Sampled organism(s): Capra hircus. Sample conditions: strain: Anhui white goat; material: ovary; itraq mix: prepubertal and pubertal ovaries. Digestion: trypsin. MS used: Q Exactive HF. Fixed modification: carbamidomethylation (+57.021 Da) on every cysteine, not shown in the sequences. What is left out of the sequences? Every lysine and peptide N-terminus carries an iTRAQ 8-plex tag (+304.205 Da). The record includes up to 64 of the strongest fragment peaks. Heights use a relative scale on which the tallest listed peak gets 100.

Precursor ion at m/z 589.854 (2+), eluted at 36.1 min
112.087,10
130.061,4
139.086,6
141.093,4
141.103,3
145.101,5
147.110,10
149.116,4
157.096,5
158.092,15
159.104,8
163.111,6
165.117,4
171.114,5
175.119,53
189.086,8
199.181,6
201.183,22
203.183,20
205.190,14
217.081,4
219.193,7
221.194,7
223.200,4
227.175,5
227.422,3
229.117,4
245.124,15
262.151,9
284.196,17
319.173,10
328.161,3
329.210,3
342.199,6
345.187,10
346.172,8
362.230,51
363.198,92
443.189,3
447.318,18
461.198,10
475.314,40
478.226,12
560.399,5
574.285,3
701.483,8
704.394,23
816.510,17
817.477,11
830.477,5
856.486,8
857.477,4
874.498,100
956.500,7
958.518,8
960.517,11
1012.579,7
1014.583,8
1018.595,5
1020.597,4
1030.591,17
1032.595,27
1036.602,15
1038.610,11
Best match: GILIDTSR, 50%; or GLLLDTSR, 50%
Leucine and isoleucine cannot be told apart here.
Observed mass: 1177.693 Da
Fragment annotation for the first candidate:
- 363.198: y3
- 175.119: y1
- 362.230: b1
- 475.314: b2
- 704.394: y6
- 447.318: a2
- 816.510: b5
- 158.092: y1-NH3
- 245.124: y2-NH3
- 478.226: y4
- 817.477: y7
- 461.198: y4-NH3
- 112.087: immonium R-NH3
- 345.187: y3-H2O
- 262.151: y2
- 189.086: int TS
- 346.172: y3-NH3
- 701.483: b4
- 199.181: int IL-CO
- 227.175: int IL
- 560.399: a3
- 217.081: int DT
- 229.117: int ID
- 574.285: y5-NH3